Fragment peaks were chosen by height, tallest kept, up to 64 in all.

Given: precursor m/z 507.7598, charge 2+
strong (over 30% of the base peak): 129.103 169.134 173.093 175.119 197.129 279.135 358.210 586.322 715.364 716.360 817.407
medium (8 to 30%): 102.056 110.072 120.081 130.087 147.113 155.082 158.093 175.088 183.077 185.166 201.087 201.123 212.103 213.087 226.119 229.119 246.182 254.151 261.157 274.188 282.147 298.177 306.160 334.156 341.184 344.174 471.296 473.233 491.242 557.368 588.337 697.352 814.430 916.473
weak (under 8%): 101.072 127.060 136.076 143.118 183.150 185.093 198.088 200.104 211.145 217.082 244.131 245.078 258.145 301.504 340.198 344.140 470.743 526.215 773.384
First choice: EAVEDLPNK
Conf.: very strong, 99%
Mass error: +2.1 ppm | Backbone bonds with an ion: 7 of 8 | From protein: Multidrug resistance-associated protein 4 (ABCC4, A0A165EAY6) | Location: 1181-1189 | Species: Gallus gallus | Precursor neutral mass: 1013.505 Da | Stretches of unproven order: E1-A2
Fragment matches:
m/z 147.113: y1
m/z 261.157: y2
m/z 358.210: y3
m/z 471.296: y4
m/z 586.322: y5
m/z 715.364: y6
m/z 814.430: y7
m/z 201.087: b2
m/z 129.103: y1-18
m/z 130.087: y1-17
m/z 244.131: y2-17
m/z 340.198: y3-18
m/z 341.184: y3-17
m/z 697.352: y6-18
m/z 183.077: b2-18
m/z 282.147: b3-18
m/z 526.215: b5-18
m/z 102.056: a1
m/z 173.093: a2

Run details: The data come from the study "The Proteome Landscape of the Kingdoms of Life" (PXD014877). Proteins were subjected to digestion with trypsin. Precursors were fragmented using HCD; instrument: Q Exactive.